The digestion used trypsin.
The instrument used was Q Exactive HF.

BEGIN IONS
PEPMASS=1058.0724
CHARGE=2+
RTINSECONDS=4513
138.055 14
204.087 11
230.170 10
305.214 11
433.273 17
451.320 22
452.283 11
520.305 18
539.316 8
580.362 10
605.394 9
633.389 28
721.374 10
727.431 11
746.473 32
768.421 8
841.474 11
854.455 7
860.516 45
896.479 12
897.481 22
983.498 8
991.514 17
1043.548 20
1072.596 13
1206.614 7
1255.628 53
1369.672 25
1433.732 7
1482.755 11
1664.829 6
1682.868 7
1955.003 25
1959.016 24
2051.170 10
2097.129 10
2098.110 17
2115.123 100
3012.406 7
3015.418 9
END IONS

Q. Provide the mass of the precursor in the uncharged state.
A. First m/z − 1.00728, then × 2: 2114.130 Da.

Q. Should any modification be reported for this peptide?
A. Yes. Mods: a TMTpro tag on the N-terminus, oxidation on W8 and a TMTpro tag on K12.

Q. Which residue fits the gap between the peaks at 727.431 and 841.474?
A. Taking the difference yields 114.043, in agreement with asparagine (N), residue mass 114.043.

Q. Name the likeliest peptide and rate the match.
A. [+304.2071]-QSIINPDW[+15.9949]NFEK[+304.2071] (confidence 0.90)

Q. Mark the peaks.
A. 451.320 [y1], 580.362 [y2], 727.431 [y3], 841.474 [y4], 1043.548 [y5], 1255.628 [y7], 1369.672 [y8], 1482.755 [y9], 1682.868 [y11], 433.273 [b1], 520.305 [b2], 633.389 [b3], 746.473 [b4], 860.516 [b5], 1072.596 [b7], 1664.829 [b11], 605.394 [a3], 2115.123 [precursor], 305.214 [intact tag]

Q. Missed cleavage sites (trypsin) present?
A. The peptide contains none.

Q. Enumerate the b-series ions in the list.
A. b1, b2, b3, b4, b5, b7 and b11.

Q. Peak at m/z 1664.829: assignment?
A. The ion at m/z 1664.829 is b11, corresponding to the first 11 residues (QSIINPDWNFE), charge 1+.

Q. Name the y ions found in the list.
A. y1, y2, y3, y4, y5, y7, y8, y9 and y11.